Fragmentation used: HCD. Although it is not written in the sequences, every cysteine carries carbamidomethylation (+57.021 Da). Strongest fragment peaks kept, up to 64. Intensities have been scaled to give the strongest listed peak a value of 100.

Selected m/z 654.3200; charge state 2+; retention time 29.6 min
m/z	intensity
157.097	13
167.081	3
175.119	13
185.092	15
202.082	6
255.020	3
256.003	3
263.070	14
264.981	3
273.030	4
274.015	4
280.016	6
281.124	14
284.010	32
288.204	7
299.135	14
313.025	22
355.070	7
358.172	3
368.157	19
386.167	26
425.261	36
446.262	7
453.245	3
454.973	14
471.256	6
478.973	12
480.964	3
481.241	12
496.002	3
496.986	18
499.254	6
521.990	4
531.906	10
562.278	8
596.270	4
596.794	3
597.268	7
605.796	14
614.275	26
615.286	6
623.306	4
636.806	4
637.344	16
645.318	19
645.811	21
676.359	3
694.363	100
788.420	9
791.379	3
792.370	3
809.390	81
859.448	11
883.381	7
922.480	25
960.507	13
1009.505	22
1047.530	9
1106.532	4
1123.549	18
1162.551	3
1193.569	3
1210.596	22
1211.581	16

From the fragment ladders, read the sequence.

Precursor at m/z 654.3200 and 2+, hence neutral mass 1306.625 Da.

Reading from the C-terminal end, the y series starts at water plus a proton (19.018):
y1 175.119: +156.101 = R
y2 288.204: +113.085 = L/I
y3 425.261: +137.057 = H
y5 637.344: +212.083 = a mass that would fit D + P
y6 694.363: +57.019 = G
y7 809.390: +115.027 = D
y8 922.480: +113.090 = L/I
y9 1009.505: +87.025 = S
y10 1123.549: +114.044 = N
Step from the final y ion to the whole peptide (MH+): 184.08 = a mass that would fit P + S

The b ions, taken from the N-terminus, build up from a proton (1.007):
b2 185.092: +184.085 = a mass that would fit P + S
b3 299.135: +114.043 = N
b4 386.167: +87.032 = S
b5 499.254: +113.087 = L/I
b6 614.275: +115.021 = D
b? 883.381: +269.106 = a gap of unknown composition
The last b ion falls 406.24 short of MH+ minus water, which corresponds to a gap of unknown composition

These singly charged ions give only part of the sequence: [gap 184.085]NSLDG[gap 212.083]HLR. L = Leu or Ile.

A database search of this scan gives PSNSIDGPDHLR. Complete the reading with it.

184.085: PS, 184.085 by calculation
212.083: PD, 212.080 by calculation
The peptide's calculated mass is 1306.627 Da.

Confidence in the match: very strong, 99%
Matched peaks: 157.097 (a2), 167.081 (b2-H2O), 175.119 (y1), 185.092 (b2), 202.082 (internal-SN), 281.124 (b3-H2O), 288.204 (y2), 299.135 (b3), 358.172 (a4), 368.157 (b4-H2O), 386.167 (b4), 425.261 (y3), 471.256 (a5), 481.241 (b5-H2O), 499.254 (b5), 562.278 (y10++), 596.270 (b6-H2O), 596.794 (y11-H2O++), 605.796 (y11++), 614.275 (b6), 637.344 (y5), 645.318 (parent-H2O++), 645.811 (parent-NH3++), 676.359 (y6-H2O), 694.363 (y6), 791.379 (y7-H2O), 792.370 (y7-NH3), 809.390 (y7), 883.381 (b9), 922.480 (y8), 1009.505 (y9), 1106.532 (y10-NH3), 1123.549 (y10)